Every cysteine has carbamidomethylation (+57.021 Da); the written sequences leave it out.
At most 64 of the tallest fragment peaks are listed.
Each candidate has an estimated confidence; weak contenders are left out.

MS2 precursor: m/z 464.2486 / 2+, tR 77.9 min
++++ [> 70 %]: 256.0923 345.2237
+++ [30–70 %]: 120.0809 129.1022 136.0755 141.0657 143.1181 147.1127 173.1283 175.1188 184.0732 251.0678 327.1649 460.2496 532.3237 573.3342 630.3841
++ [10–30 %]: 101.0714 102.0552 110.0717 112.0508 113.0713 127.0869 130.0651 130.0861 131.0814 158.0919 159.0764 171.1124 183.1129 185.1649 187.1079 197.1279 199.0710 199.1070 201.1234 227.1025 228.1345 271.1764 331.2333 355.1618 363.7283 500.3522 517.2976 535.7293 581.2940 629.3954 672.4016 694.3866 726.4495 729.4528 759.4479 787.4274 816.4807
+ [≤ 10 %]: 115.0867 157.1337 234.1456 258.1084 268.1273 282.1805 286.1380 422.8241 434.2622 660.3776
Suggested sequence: (+26.02)-GGDVLDGLR
Confidence: 85%
Modified residues: an acetaldehyde adduct on the N-terminus
Mass error: +0.5 ppm
Explained intensity: 33%
Bond coverage: 6 of 8
Source protein: Uncharacterized protein (D9Q98_006435, A0A9D4TKD1)
Protein's organism: Chlorella vulgaris
Order taken from the database: G1-G2, G7-L8
Assignments: b3+ at 256.0923; y3+ at 345.2237; y5+ at 573.3342; y1+ at 175.1188; y4+ at 460.2496; b2+ at 141.0657; a4+ at 327.1649; a2+ at 113.0713; y6+ at 672.4016; y1-NH3+ at 158.0919; y7+ at 787.4274; b4+ at 355.1618; y2-NH3+ at 271.1764; int(LDG) at 286.1380

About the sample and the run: The specimen is from Chlorella vulgaris. Conditions of this sample: material: whole cells; treatment: spark discharge; extract: pellet; time: directly processed. Proteolysis: trypsin. The measurements used Q Exactive as the mass spectrometer and HCD for fragmentation.